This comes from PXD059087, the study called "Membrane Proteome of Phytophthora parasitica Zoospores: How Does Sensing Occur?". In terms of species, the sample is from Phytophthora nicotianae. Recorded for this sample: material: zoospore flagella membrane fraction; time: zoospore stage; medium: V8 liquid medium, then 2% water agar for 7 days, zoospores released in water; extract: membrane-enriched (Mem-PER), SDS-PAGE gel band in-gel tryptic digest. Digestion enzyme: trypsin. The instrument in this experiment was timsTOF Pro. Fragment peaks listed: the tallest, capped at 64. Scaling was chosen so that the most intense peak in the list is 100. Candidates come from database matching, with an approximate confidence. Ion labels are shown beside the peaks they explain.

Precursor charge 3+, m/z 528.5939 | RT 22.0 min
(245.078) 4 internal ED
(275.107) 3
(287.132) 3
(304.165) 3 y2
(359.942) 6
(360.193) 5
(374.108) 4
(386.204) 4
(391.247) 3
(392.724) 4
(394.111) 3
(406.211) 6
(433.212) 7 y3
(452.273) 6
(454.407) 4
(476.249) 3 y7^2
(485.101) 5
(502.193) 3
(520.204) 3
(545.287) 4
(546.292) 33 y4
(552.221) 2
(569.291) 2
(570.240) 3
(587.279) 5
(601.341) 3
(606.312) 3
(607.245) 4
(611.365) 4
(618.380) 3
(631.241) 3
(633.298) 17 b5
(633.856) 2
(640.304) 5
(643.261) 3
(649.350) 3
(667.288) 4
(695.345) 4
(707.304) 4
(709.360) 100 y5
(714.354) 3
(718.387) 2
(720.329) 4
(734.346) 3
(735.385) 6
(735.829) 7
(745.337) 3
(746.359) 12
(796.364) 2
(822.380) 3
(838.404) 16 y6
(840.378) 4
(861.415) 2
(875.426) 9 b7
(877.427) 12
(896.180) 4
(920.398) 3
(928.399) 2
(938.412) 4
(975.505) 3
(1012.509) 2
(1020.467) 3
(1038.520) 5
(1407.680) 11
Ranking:
#1 LKEDM[Oxidation]LEYLEER	99%
Modified residues: oxidation on M5 | Chemical formula: C68H110N16O25S | Intensity explained: 46% | Order not fixed by the main ion series: L1-M5, E11-R12